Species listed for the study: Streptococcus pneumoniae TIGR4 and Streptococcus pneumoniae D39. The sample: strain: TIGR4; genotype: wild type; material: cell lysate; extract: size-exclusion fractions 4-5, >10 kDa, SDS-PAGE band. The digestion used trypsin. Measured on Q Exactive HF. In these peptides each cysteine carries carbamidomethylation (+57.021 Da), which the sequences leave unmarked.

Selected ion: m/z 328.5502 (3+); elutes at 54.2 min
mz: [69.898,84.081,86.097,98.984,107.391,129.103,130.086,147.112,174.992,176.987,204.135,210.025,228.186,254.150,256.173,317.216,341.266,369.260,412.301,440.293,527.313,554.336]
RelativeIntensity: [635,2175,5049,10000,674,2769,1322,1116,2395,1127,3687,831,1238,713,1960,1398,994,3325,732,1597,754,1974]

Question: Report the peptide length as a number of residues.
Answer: 9 residues long.

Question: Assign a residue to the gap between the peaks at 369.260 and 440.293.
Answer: The residue mass of alanine (A) is 71.037, which matches the gap of 71.033.

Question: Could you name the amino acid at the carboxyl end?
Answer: Lysine, written K.

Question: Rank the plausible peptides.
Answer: RVLANLLGK (0.99)

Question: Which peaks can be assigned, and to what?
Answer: 86.097: imm L/I | 204.135: y2 | 369.260: b3 | 129.103: y1-H2O | 84.081: imm K-NH3 | 554.336: b5 | 256.173: b2 | 440.293: b4 | 317.216: y3 | 130.086: y1-NH3 | 228.186: a2 | 147.112: y1 | 341.266: a3 | 527.313: y5-NH3 | 412.301: a4

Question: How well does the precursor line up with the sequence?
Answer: Calculation gives m/z 328.5502, hence an error of 0.0 ppm.

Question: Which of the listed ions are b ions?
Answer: b2, b3, b4 and b5.